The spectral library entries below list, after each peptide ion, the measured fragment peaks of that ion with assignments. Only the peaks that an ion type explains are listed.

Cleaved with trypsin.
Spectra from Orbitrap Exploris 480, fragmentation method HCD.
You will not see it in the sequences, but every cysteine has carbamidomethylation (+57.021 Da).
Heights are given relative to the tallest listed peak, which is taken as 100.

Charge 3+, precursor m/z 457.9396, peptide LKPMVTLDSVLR
> 104.053  11% [immonium M]
> 175.119  24% [y1]
> 242.185  10% [b2]
> 271.177  11% [y2-NH3]
> 288.203  19% [y2]
> 316.148  7% [LDS internal]
> 328.169  17% [PMV internal]
> 387.271  13% [y3]
> 474.304  46% [y4]
> 571.318  15% [y5-H2O]
> 589.330  100% [y5]
> 652.386  7% [b6-H2O]
> 653.374  18% [b6-NH3]
> 670.397  11% [b6]
> 702.415  33% [y6]
> 803.462  18% [y7]
> 902.529  9% [y8]
Probability correct: 99%